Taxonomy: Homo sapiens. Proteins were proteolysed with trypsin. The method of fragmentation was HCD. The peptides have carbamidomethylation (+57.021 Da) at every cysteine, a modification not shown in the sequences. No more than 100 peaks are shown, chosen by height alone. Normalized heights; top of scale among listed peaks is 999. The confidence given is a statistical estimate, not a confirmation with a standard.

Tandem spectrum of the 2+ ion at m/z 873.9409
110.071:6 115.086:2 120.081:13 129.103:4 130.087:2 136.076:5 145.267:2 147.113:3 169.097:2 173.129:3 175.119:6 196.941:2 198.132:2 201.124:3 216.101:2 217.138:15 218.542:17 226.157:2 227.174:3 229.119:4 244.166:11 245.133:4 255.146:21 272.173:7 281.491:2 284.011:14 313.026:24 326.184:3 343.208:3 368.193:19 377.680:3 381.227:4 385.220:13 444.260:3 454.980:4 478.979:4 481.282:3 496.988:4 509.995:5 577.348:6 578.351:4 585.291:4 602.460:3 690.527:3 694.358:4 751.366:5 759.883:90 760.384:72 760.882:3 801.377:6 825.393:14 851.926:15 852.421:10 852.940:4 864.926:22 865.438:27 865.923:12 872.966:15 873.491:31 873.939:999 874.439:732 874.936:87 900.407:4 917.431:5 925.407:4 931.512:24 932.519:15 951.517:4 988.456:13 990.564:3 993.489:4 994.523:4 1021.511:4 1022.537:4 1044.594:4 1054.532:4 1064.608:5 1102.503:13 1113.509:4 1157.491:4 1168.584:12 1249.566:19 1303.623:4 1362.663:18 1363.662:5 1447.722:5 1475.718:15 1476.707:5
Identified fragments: 175.119 [y1], 272.173 [y2], 343.208 [y3], 444.260 [y4], 694.358 [y6], 825.393 [y7], 988.456 [y8], 1102.503 [y9], 1249.566 [y10], 1362.663 [y11], 759.883 [y12²⁺], 229.119 [b2], 385.220 [b3], 1303.623 [b10], 1475.718 [b12], 255.146 [y2-NH3], 326.184 [y3-NH3], 751.366 [y12-NH3²⁺], 368.193 [b3-NH3], 481.282 [b4-NH3], 201.124 [a2], 864.926 [precursor-H2O²⁺], 865.438 [precursor-NH3²⁺], 873.939 [precursor²⁺], 169.097 [int. AP], 120.081 [imm F], 136.076 [imm Y], 760.384 [y12²⁺ iso1], 760.882 [y12²⁺ iso2], 874.439 [precursor²⁺ iso1], 874.936 [precursor²⁺ iso2], 1363.662 [y11 iso1]
Assignment: IDRLFNYMYSTAPR [0.99]
PTMs: none
Calculated monoisotopic mass: 1745.8559 Da
Share of listed intensity explained: 86%
Residues the ladder does not order: I1-D2, Y9-S10